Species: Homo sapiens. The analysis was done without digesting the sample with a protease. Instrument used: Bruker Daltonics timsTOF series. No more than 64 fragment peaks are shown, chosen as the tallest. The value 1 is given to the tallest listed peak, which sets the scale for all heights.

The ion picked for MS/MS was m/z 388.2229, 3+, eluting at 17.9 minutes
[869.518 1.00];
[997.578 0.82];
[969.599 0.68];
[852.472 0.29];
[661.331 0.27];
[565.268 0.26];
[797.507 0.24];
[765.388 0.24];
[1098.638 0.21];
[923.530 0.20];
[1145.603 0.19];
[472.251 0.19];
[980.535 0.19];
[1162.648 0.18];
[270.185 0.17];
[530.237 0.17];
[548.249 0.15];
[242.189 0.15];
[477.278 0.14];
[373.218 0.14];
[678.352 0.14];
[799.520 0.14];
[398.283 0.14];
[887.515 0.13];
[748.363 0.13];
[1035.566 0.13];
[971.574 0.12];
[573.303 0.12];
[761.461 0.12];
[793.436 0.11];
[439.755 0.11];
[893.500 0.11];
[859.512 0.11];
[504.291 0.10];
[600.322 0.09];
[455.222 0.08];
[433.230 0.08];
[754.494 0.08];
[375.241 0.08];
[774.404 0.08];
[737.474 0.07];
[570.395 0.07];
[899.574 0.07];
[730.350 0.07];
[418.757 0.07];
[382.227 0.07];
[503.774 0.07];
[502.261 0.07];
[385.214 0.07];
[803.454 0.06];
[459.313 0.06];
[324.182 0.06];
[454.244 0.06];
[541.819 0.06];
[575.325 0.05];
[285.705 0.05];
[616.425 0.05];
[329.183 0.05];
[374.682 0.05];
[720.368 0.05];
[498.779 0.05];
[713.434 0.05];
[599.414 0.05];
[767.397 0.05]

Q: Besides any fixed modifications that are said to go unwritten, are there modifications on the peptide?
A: Negative.

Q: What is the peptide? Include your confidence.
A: RLKSLRDQF
Assignment confidence: near certain, 99%
Other possibilities: nothing close

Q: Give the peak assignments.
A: y4 (565.268), y5 (678.352), y6 (765.388), y8^2 (503.774), b2 (270.185), b3 (398.283), b6 (754.494), b7 (869.518), b8 (997.578), y4-17 (548.249), y5-17 (661.331), y6-17 (748.363), y6-17^2 (374.682), b6-17 (737.474), b8-17 (980.535), a2 (242.189), p-18^3 (382.227), p (1162.648), int(LRD) (385.214), int(SLRD) (472.251)

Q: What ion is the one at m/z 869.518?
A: That's b7 at m/z 869.518, in other words the first 7 residues (RLKSLRD), charge 1+.

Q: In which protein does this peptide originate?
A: Ribonuclease SLFN12 (SLFN12, Q8IYM2), residues 540 to 548.

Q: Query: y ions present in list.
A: y4, y5, y6 and y8.